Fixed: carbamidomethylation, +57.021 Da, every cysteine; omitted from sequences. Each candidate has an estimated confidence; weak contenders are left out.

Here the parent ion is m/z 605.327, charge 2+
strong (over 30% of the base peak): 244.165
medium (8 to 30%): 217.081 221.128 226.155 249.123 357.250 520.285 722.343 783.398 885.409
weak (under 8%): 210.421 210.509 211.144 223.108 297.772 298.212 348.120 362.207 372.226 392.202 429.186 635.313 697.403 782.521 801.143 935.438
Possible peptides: {"LAIEPAENPQK": "high"}
Mods: none | Chemical formula: C53H88N14O18 | Calculated monoisotopic mass: 1208.6401 Da | Matched intensity: 5% | Cleavages seen: 3 of 10 | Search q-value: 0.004
Fragment matches: 783.398 y7, 372.226 y3, 392.202 y7^2+, 298.212 b3

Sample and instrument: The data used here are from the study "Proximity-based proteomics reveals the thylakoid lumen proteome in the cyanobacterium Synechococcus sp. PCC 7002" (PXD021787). The study covers Synechococcus sp. and Picosynechococcus sp. PCC 7002. Proteins were cut into peptides with trypsin. The mass spectrometer was Q Exactive HF-X. Where isotope peaks gave a fragment's charge, it was converted to its singly charged m/z.